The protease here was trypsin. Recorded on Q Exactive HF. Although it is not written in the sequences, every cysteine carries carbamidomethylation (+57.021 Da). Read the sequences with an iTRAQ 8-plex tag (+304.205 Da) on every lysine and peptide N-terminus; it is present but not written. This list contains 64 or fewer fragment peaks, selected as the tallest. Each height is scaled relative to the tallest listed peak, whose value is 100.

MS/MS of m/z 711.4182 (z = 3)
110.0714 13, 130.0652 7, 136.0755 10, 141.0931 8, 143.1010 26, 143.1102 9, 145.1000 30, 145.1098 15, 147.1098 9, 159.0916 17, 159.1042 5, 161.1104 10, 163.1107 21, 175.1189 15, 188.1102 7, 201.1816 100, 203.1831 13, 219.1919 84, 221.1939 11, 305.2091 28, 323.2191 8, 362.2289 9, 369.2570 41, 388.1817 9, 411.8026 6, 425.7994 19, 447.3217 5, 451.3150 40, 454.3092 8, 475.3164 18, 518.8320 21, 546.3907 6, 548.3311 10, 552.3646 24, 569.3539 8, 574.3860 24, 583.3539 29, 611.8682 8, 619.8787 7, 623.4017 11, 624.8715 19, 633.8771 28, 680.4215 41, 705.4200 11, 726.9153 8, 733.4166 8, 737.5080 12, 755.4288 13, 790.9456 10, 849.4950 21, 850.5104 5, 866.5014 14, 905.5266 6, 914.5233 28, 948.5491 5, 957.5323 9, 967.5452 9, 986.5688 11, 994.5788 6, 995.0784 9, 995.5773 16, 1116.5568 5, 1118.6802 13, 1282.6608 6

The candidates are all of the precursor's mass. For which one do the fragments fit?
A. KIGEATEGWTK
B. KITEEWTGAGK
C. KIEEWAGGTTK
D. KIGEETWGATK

KIGEETWGATK, choice D. Matched b and y ions stand at 9 for A, 5 for B, 7 for C and 17 for D.

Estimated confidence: confident
Labelled peaks: 451.3150 [y1]; 552.3646 [y2]; 623.4017 [y3]; 680.4215 [y4]; 866.5014 [y5]; 967.5452 [y6]; 1282.6608 [y9]; 737.5080 [b1]; 369.2570 [b1²⁺]; 425.7994 [b2²⁺]; 454.3092 [b3²⁺]; 518.8320 [b4²⁺]; 583.3539 [b5²⁺]; 633.8771 [b6²⁺]; 726.9153 [b7²⁺]; 755.4288 [b8²⁺]; 790.9456 [b9²⁺]; 624.8715 [b6-H2O²⁺]; 705.4200 [parent-H2O³⁺]; 159.0916 [imm(W)]; 305.2091 [cleaved tag]